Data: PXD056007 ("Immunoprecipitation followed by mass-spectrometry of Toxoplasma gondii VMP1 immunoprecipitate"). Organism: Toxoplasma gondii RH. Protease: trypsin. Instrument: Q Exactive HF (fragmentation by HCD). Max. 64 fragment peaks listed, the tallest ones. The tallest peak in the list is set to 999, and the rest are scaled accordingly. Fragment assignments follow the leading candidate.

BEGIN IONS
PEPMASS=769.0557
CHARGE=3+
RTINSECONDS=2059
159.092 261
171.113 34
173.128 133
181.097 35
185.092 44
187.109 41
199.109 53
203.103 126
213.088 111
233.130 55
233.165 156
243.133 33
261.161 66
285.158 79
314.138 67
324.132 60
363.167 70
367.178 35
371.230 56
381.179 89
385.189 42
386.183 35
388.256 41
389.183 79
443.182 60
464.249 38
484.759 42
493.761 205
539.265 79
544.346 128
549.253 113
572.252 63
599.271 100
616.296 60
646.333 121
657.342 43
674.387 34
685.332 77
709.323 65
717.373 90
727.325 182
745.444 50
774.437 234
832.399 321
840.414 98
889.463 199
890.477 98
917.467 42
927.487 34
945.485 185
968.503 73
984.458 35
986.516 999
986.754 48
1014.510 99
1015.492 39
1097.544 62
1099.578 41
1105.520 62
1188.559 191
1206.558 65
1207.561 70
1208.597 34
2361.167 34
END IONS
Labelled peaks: internal PD-CO 185.092, internal PD 213.088, a2 233.165, b2 261.161, internal K[+27.9949]Q 285.158, internal PDT 314.138, internal HAD 324.132, y3-NH3 371.230, internal TFH 386.183, y3 388.256, y8-H2O++ 484.759, y8++ 493.761, y4 544.346, internal PDTEK[+27.9949] 599.271, b5 646.333, b6 717.373, internal PDTEK[+27.9949]Q 727.325, y6 774.437, b7 832.399, y7 889.463, b8 945.485, y8-H2O 968.503, y8 986.516, b9 1105.520, b10-H2O 1188.559, b10 1206.558, b10 iso1 1207.561
Top candidate: LFTFHADIC[+57.0215]TLPDTEK[+27.9949]QIK
Confidence: 90%
Lower-ranked matches: none
Chemical formula: C104H161N25O32S
Theoretical neutral mass: 2304.1460 Da
Error: -0.3 ppm
Protein: Albumin (ALB, P02769)
Position in protein: 529-547
Species: Bos taurus